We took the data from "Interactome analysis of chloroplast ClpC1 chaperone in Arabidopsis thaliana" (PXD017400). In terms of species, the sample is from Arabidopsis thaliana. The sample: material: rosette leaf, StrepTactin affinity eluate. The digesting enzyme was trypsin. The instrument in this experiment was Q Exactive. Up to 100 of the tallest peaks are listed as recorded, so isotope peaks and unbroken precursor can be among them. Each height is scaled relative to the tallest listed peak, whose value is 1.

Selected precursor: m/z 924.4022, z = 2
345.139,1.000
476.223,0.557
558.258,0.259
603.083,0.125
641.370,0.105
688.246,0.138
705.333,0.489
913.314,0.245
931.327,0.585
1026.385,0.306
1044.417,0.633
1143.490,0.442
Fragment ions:
345.139	y(3)+ +DPN
558.258	y(6)+ +GGV
705.333	y(7)+ +F
688.246	b(6)+
931.327	b(9)+ +GGE
1044.417	b(10)+ +L
1143.490	b(11)+ +V
913.314	b(9)-H2O+
1026.385	b(10)-H2O+
Putative IDs:
1. NADEEEGGELVFGGVDPN, probability 90%
Modified residues: none
Formula: C77H114N20O33
Mass error: +2.2 ppm
Matched intensity: 84%
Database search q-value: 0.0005